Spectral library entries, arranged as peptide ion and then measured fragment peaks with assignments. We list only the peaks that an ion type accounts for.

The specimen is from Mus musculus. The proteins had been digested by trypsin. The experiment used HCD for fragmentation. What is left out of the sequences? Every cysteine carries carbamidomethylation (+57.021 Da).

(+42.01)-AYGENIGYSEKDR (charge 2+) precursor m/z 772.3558
136.076 ... 48% [imm. Y]
175.119 ... 32% [y_1]
187.071 ... 5% [internal-GE]
217.081 ... 24% [internal-SE]
221.091 ... 4% [internal-YG]
244.095 ... 5% [internal-EN]
249.123 ... 54% [a_2]
251.101 ... 4% [internal-YS]
259.107 ... 29% [b_2-18]
277.118 ... 15% [b_2]
290.147 ... 9% [y_2]
301.115 ... 15% [internal-GEN]
316.131 ... 8% [b_3-18]
334.140 ... 16% [b_3]
414.196 ... 4% [internal-GENI]
418.243 ... 8% [y_3]
463.184 ... 13% [b_4]
464.179 ... 6% [internal-YGEN]
541.270 ... 5% [y_9(2+)]
547.280 ... 5% [y_4]
577.227 ... 13% [b_5]
596.793 ... 4% [y_10-18(2+)]
634.309 ... 25% [y_5]
672.294 ... 7% [b_6-18]
690.313 ... 12% [b_6]
715.828 ... 10% [y_12(2+)]
763.350 ... 35% [precursor-18(2+)]
797.375 ... 15% [y_6]
837.389 ... 7% [y_7-17]
854.400 ... 100% [y_7]
967.480 ... 22% [y_8]
1064.500 ... 5% [y_9-17]
1081.536 ... 30% [y_9]
1210.559 ... 6% [y_10]
1250.557 ... 12% [y_11-17]
1267.583 ... 41% [y_11]
Estimated confidence: 85%

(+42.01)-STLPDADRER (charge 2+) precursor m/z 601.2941
84.045 ... 8% [imm. E-18]
86.097 ... 33% [imm. L/I]
102.055 ... 8% [a_1]
112.087 ... 8% [imm. R-17]
158.093 ... 9% [y_1-17]
175.119 ... 65% [y_1]
187.071 ... 6% [internal-DA]
197.130 ... 5% [internal-TL-18]
203.102 ... 20% [a_2]
213.087 ... 65% [b_2-18]
215.139 ... 9% [internal-TL]
231.098 ... 50% [b_2]
286.149 ... 5% [y_2-18]
323.667 ... 79% [y_5(2+)]
326.170 ... 17% [b_3-18]
344.183 ... 4% [b_3]
399.151 ... 23% [internal-PDAD]
421.194 ... 27% [y_7-17(2+)]
429.706 ... 67% [y_7(2+)]
460.260 ... 33% [y_3]
477.242 ... 6% [y_8-18(2+)]
477.733 ... 5% [y_8-17(2+)]
486.248 ... 17% [y_8(2+)]
536.771 ... 10% [y_9(2+)]
592.288 ... 100% [precursor-18(2+)]
629.304 ... 7% [y_5-17]
646.325 ... 13% [y_5]
684.290 ... 4% [internal-PDADRE]
744.320 ... 6% [y_6-17]
761.347 ... 6% [y_6]
840.392 ... 17% [y_7-18]
841.380 ... 50% [y_7-17]
858.408 ... 37% [y_7]
954.451 ... 7% [y_8-17]
1027.464 ... 11% [b_9]
Estimated confidence: 90%